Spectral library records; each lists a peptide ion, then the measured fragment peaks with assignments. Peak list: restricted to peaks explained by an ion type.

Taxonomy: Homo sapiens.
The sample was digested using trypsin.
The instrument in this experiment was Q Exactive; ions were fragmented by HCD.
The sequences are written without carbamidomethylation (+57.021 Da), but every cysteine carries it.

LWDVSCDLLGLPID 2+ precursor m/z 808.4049
159.092 83 immonium W
247.128 188 y2
268.164 25 internal GLP
272.174 52 a2
300.170 103 b2
326.171 39 y3-H2O
342.203 25 internal DLL
344.181 999 y3
363.097 104 internal SCD
415.196 142 b3
476.178 45 internal SCDL
514.270 31 b4
989.441 44 b8
1159.552 32 b10
Conf.: 99%